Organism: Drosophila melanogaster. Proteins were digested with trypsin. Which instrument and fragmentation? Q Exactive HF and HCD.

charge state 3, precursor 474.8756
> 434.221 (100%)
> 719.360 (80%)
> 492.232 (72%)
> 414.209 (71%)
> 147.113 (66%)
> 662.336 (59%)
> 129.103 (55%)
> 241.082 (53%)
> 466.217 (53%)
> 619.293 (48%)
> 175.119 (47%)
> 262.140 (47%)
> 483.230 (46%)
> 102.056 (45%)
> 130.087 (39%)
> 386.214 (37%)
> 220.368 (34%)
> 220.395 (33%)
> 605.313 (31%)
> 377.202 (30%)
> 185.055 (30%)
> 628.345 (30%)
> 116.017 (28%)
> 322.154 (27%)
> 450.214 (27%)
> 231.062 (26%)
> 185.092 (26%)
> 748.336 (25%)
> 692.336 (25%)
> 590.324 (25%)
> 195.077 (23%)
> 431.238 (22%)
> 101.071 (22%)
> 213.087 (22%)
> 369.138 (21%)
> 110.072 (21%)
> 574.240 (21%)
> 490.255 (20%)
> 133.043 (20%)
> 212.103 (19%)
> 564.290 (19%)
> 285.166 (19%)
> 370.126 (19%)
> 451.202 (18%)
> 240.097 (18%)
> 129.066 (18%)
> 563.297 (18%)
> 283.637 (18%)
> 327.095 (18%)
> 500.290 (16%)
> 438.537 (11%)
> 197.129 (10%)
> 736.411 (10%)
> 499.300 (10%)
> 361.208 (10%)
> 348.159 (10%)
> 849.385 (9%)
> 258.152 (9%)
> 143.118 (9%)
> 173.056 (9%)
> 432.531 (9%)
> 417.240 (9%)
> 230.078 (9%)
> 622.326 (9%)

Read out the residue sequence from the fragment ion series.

The precursor has m/z 474.8756 and charge 3+, which gives a neutral mass of 1421.605 Da.

Reading the y ions from the C-terminus, with water plus a proton (19.018) as the start:
y1 147.113: +128.095 = K
y2 262.140: +115.027 = D
y3 361.208: +99.068 = V
y4 490.255: +129.047 = E
y5 619.293: +129.038 = E
y6 748.336: +129.043 = E
y7 849.385: +101.049 = T
What remains between the final y ion and the whole peptide (MH+)? 573.23 = an unresolved gap

b ions in order from the N-terminus, measured from a proton (1.007):
b? 285.166: +284.159 = a gap consistent with Q + R
b? 414.209: +129.043 = E
b? 574.240: +160.031 = C(+57.02)

The steps fix <gap 284.159>EC[+57.0215]TEEEVDK, where a mass stands for residues that they leave open.

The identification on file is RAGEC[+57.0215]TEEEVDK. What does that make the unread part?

Gap 284.159 -> RAG (284.160)
Whole peptide: calculated 1421.609 Da, measured 1421.605.

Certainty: 99%
Assigned peaks:
102.056  imm E
129.103  y1-H2O
130.087  y1-NH3
133.043  imm C(cam)
147.113  y1
262.140  y2
285.166  b3
361.208  y3
386.214  a4
414.209  b4
490.255  y4
574.240  b5
619.293  y5
748.336  y6
849.385  y7